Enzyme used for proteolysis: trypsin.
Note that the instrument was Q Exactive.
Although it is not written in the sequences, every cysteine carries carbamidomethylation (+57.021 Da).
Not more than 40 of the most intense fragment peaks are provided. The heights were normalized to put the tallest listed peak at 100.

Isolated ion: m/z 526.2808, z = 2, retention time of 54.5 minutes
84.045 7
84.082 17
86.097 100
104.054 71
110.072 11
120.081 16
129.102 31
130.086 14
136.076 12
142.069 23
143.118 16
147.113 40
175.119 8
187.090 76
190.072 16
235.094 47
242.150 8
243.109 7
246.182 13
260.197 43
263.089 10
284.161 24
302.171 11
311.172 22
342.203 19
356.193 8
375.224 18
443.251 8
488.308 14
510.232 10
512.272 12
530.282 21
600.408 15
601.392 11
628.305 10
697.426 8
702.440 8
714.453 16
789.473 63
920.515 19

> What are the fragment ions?
84.082 imm. K-NH3
86.097 imm. L/I
104.054 imm. M
129.102 y1-H2O+
130.086 y1-NH3+
147.113 y1+
235.094 a2+
260.197 y2+
263.089 b2+
284.161 int(STL-H2O)
302.171 int(STL)
342.203 int(LLD)
375.224 y3+
443.251 int(TLLD)
488.308 y4+
601.392 y5+
702.440 y6+
789.473 y7+
920.515 y8+

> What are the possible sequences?
MMSTLLDIK 0.99

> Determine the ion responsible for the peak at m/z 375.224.
The peak at m/z 375.224 is the ion y3+, which here means the last 3 residues (DIK), charge 1+.